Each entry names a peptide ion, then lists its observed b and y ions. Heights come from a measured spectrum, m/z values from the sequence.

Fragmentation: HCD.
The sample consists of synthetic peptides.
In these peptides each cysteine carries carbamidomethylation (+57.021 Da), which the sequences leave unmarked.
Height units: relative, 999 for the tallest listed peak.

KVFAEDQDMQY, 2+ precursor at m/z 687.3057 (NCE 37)
182.081 569 y1
228.171 100 b2
310.140 110 y2
375.239 230 b3
441.180 20 y3
446.276 180 b4
467.219 20 b8++
575.319 290 b5
690.346 290 b6
818.404 110 b7
933.431 999 b8
1064.472 70 b9

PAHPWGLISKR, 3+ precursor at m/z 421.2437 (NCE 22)
169.097 70 b2
175.119 60 y1
195.627 40 y3++
252.169 120 y4++
295.148 130 b5++
303.214 20 y2
306.156 230 b3
308.711 40 y5++
323.658 100 b6++
337.221 50 y6++
380.200 140 b7++
390.246 350 y3
430.261 40 y7++
436.742 30 b8++
478.787 999 y8++
503.330 290 y4
544.306 40 b10++
547.317 340 y9++
582.835 180 y10++
589.288 20 b5
616.414 50 y5
646.310 150 b6
673.436 240 y6
759.394 240 b7
859.515 40 y7
956.568 50 y8

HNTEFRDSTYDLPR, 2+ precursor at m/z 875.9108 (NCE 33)
175.119 280 y1
252.109 170 b2
272.172 200 y2
385.256 999 y3
482.199 60 b4
629.268 20 b5
635.315 110 y10++
683.787 160 b11++
740.329 20 b12++
750.360 30 y12++
764.394 30 y6
785.369 50 b6
807.381 30 y13++
851.426 160 y7
900.396 140 b7
966.453 30 y8
1366.566 759 b11
1479.650 100 b12

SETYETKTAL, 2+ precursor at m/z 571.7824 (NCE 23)
132.102 292 y1
203.139 169 y2
217.082 860 b2
318.130 369 b3
432.282 169 y4
463.745 446 y8++
506.235 77 b9++
533.329 369 y5
610.235 123 b5
662.372 661 y6
825.435 599 y7
839.378 77 b7
926.483 999 y8
940.426 184 b8
1011.463 307 b9

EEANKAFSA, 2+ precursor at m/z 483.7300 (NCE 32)
177.087 999 y2
259.092 190 b2
324.155 50 y3
330.130 20 b3
354.687 20 y7++
395.193 20 y4
523.287 220 y5
572.267 20 b5
637.330 210 y6
643.305 90 b6
708.367 320 y7
790.373 40 b7
837.410 20 y8

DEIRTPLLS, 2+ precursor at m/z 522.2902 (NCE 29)
106.050 110 y1
219.134 180 y2
245.077 90 b2
308.158 10 b5++
356.685 80 b6++
413.227 70 b7++
429.271 20 y4
469.769 60 b8++
514.262 30 b4
615.310 70 b5
686.420 40 y6
799.504 70 y7
825.446 999 b7
938.531 160 b8

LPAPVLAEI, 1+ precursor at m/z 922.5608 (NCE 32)
211.144 310 b2
261.145 80 y2
282.181 400 b3
332.182 50 y3
379.234 260 b4
445.266 100 y4
478.302 999 b5
591.386 280 b6
641.387 559 y6
662.424 200 b7
712.424 70 y7
791.466 220 b8
809.477 160 y8